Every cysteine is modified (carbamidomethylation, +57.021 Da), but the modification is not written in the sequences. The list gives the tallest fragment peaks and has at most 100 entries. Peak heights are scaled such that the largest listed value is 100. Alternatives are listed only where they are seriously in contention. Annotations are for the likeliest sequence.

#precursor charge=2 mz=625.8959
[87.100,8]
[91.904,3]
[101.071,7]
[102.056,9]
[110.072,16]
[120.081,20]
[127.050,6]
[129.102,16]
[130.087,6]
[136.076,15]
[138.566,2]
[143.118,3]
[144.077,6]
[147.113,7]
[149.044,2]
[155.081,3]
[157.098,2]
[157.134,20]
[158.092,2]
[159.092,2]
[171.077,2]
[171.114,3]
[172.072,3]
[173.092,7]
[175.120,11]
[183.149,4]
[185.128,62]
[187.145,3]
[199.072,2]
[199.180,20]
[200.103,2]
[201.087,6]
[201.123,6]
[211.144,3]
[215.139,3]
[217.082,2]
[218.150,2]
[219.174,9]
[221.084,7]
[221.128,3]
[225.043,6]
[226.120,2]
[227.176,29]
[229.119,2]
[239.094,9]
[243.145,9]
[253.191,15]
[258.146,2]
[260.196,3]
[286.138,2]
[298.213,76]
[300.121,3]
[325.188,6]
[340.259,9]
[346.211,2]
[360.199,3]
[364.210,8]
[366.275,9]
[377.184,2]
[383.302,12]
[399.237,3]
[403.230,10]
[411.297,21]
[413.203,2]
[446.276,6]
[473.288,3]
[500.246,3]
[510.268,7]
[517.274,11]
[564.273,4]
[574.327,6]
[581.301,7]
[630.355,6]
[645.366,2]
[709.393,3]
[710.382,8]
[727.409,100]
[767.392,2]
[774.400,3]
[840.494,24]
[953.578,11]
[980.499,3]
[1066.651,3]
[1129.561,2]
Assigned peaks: 147.113 y1 | 218.150 y2 | 346.211 y3 | 403.230 y4 | 517.274 y5 | 630.355 y6 | 727.409 y7 | 364.210 y7++ | 840.494 y8 | 953.578 y9 | 185.128 b2 | 298.213 b3 | 411.297 b4 | 129.102 y1-H2O | 130.087 y1-NH3 | 201.123 y2-NH3 | 500.246 y5-NH3 | 710.382 y7-NH3 | 157.134 a2 | 383.302 a4 | 144.077 int. NG-CO | 172.072 int. NG | 183.149 int. LP-CO | 199.180 int. LL-CO | 200.103 int. QA | 211.144 int. LP | 227.176 int. LL | 325.188 int. PLN | 340.259 int. LLL | 510.268 int. PLNGQ | 581.301 int. PLNGQA | 101.071 imm. Q
Top candidate: IALLLPLNGQAK
Estimated confidence: 99%
Also possible: none
Modified residues: none; Formula: C58H103N15O15; Theoretical neutral mass: 1249.7758 Da; Error: +1.1 ppm; Share of listed intensity explained: 67%; Cleavages seen: 10 of 11; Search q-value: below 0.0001; Precursor neutral mass: 1249.777 Da; Stretches of unproven order: I1-A2

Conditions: The digestion used trypsin. Setup: Q Exactive HF, HCD.